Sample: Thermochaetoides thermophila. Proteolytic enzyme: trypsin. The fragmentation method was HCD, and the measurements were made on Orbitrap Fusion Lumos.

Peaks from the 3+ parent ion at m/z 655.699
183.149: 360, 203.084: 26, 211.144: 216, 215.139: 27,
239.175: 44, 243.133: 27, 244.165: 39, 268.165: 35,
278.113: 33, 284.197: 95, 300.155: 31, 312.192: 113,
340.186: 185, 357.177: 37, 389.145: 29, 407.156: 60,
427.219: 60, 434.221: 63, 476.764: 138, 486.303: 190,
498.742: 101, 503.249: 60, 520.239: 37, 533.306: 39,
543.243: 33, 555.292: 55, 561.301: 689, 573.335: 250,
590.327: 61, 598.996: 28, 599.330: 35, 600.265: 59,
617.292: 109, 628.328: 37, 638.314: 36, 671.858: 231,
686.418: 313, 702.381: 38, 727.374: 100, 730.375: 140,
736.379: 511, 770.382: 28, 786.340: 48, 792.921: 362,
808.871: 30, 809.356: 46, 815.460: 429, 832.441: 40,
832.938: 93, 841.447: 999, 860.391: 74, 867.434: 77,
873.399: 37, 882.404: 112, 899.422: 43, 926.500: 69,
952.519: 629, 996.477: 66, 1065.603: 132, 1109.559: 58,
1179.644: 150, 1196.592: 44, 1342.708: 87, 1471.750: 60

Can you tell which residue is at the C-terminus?
Arginine (R)

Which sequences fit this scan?
LGLPLEYNIHELSPTIR, probability 0.99

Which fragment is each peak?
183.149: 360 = int. LP-CO, 203.084: 26 = unknown, 211.144: 216 = int. LP, 215.139: 27 = int. TI,
239.175: 44 = unknown, 243.133: 27 = int. LE, 244.165: 39 = unknown, 268.165: 35 = int. GLP,
278.113: 33 = int. YN, 284.197: 95 = b3, 300.155: 31 = unknown, 312.192: 113 = int. PTI,
340.186: 185 = int. PLE, 357.177: 37 = unknown, 389.145: 29 = int. EYN-H2O, 407.156: 60 = int. EYN,
427.219: 60 = int. ELSP, 434.221: 63 = unknown, 476.764: 138 = y8 2+, 486.303: 190 = y4,
498.742: 101 = unknown, 503.249: 60 = int. PLEY, 520.239: 37 = int. LEYN, 533.306: 39 = y9 2+,
543.243: 33 = unknown, 555.292: 55 = unknown, 561.301: 689 = y14 3+, 573.335: 250 = y5,
590.327: 61 = y10 2+, 598.996: 28 = y15 3+, 599.330: 35 = y15 3+ M+1, 600.265: 59 = unknown,
617.292: 109 = int. PLEYN, 628.328: 37 = unknown, 638.314: 36 = unknown, 671.858: 231 = y11 2+,
686.418: 313 = y6, 702.381: 38 = unknown, 727.374: 100 = y12-H2O 2+, 730.375: 140 = int. PLEYNI,
736.379: 511 = y12 2+, 770.382: 28 = unknown, 786.340: 48 = unknown, 792.921: 362 = y13 2+,
808.871: 30 = unknown, 809.356: 46 = unknown, 815.460: 429 = y7, 832.441: 40 = y14-H2O 2+,
832.938: 93 = y14-NH3 2+, 841.447: 999 = y14 2+, 860.391: 74 = unknown, 867.434: 77 = unknown,
873.399: 37 = unknown, 882.404: 112 = unknown, 899.422: 43 = unknown, 926.500: 69 = y16 2+,
952.519: 629 = y8, 996.477: 66 = unknown, 1065.603: 132 = y9, 1109.559: 58 = unknown,
1179.644: 150 = y10, 1196.592: 44 = unknown, 1342.708: 87 = y11, 1471.750: 60 = y12